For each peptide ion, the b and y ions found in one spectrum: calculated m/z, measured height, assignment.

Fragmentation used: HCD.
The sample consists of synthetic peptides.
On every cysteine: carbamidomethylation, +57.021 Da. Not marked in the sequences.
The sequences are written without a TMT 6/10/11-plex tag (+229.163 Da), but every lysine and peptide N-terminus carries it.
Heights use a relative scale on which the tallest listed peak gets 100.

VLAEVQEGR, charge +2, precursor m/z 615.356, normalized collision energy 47
[175.1190, 70] "y1",
[232.1404, 81] "y2",
[329.2386, 95] "b1",
[361.1830, 13] "y3",
[442.3227, 64] "b2",
[489.2416, 8] "y4",
[513.3598, 64] "b3",
[588.3100, 28] "y5",
[642.4024, 100] "b4",
[717.3526, 5] "y6",
[741.4708, 11] "b5",
[788.3897, 11] "y7",
[901.4738, 12] "y8"

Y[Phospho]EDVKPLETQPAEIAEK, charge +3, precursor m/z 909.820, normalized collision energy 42
[376.2757, 88] "y1",
[473.1999, 21] "b1",
[493.7896, 2] "y7++",
[505.3183, 46] "y2",
[576.3555, 74] "y3",
[587.3015, 58] "b5++",
[602.2424, 15] "b2",
[635.8279, 9] "b6++",
[689.4395, 33] "y4",
[692.3699, 18] "b7++",
[717.2694, 100] "b3",
[756.8912, 26] "b8++",
[807.4150, 7] "b9++",
[816.3378, 23] "b4",
[818.4821, 16] "y5",
[871.4443, 10] "b10++",
[889.5192, 15] "y6",
[919.9707, 2] "b11++",
[955.4893, 2] "b12++",
[956.5614, 2] "y13++",
[986.5720, 60] "y7",
[1020.0106, 3] "b13++",
[1114.6306, 3] "y8",
[1173.5957, 13] "b5",
[1215.6782, 4] "y9",
[1344.7208, 2] "y10",
[1383.7325, 2] "b7",
[1554.8577, 6] "y12"

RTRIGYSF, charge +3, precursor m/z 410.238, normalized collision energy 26
[166.0863, 100] "y1",
[193.6393, 4] "b1++",
[253.1183, 30] "y2",
[322.2137, 5] "b3++",
[407.2664, 17] "b5++",
[487.3190, 1] "b2",
[488.7981, 35] "b6++",
[532.3141, 33] "b7++",
[742.3882, 1] "y6"

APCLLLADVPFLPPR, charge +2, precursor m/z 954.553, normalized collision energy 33
[175.1190, 4] "y1",
[272.1717, 2] "y2",
[301.2073, 100] "b1",
[369.2245, 36] "y3",
[398.2601, 2] "b2",
[482.3085, 3] "y4",
[558.2907, 6] "b3",
[629.3770, 1] "y5",
[671.3748, 12] "b4",
[726.4297, 19] "y6",
[784.4589, 17] "b5",
[804.4525, 5] "y14++",
[825.4981, 92] "y7",
[897.5429, 10] "b6",
[940.5251, 9] "y8",
[968.5800, 5] "b7",
[1011.5622, 13] "y9",
[1083.6069, 44] "b8",
[1124.6462, 12] "y10",
[1182.6754, 11] "b9",
[1237.7303, 8] "y11",
[1350.8143, 3] "y12",
[1426.7966, 1] "b11",
[1510.8451, 2] "y13",
[1539.8806, 4] "b12",
[1607.8978, 27] "y14"

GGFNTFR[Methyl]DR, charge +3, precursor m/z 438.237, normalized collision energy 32
[175.1190, 95] "y1",
[230.6350, 2] "y3++",
[287.1917, 3] "b1",
[290.1459, 18] "y2",
[304.1692, 6] "y4++",
[344.2131, 30] "b2",
[354.6930, 5] "y5++",
[411.7145, 4] "y6++",
[485.2487, 2] "y7++",
[491.2816, 40] "b3",
[512.2823, 6] "b7++",
[513.7594, 7] "y8++",
[569.7958, 100] "b8++",
[605.3245, 30] "b4",
[607.3311, 3] "y4",
[706.3721, 12] "b5",
[853.4406, 3] "b6"

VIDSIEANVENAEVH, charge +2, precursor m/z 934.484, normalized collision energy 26
[156.0768, 100] "y1",
[255.1452, 49] "y2",
[329.2386, 15] "b1",
[384.1878, 14] "y3",
[442.3227, 9] "b2",
[455.2249, 10] "y4",
[557.3496, 31] "b3",
[569.2678, 12] "y5",
[644.3817, 4] "b4",
[698.3104, 7] "y6",
[757.4657, 14] "b5",
[797.3788, 3] "y7",
[886.5083, 19] "b6",
[911.4218, 4] "y8",
[957.5454, 14] "b7",
[982.4589, 5] "y9",
[1071.5884, 14] "b8",
[1111.5015, 3] "y10",
[1170.6567, 17] "b9",
[1299.6993, 13] "b10",
[1311.6176, 8] "y12",
[1413.7423, 5] "b11",
[1426.6445, 2] "y13",
[1484.7794, 6] "b12",
[1539.7285, 3] "y14",
[1613.8220, 15] "b13",
[1712.8904, 16] "b14"

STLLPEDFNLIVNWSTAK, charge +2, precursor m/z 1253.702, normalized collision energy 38
[317.2022, 15] "b1",
[376.2757, 36] "y1",
[418.2499, 47] "b2",
[447.3128, 16] "y2",
[531.3340, 100] "b3",
[548.3605, 14] "y3",
[635.3926, 22] "y4",
[644.4180, 84] "b4",
[821.4719, 14] "y5",
[870.5134, 4] "b6",
[935.5148, 22] "y6",
[985.5403, 11] "b7",
[1034.5833, 16] "y7",
[1147.6672, 6] "y8",
[1246.6517, 7] "b9",
[1260.7513, 3] "y9",
[1359.7357, 6] "b10",
[1472.8198, 3] "b11"

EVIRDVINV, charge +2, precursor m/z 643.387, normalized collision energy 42
[118.0863, 4] "y1",
[232.1292, 16] "y2",
[345.2133, 1] "y3",
[359.2128, 32] "b1",
[364.2368, 11] "b4++",
[421.7503, 100] "b5++",
[458.2812, 41] "b2",
[471.2845, 17] "b6++",
[527.8265, 11] "b7++",
[571.3653, 33] "b3",
[584.8480, 10] "b8++",
[715.4097, 2] "y6",
[727.4664, 1] "b4",
[828.4938, 7] "y7",
[842.4933, 6] "b5",
[927.5622, 8] "y8",
[941.5618, 3] "b6",
[1054.6458, 1] "b7"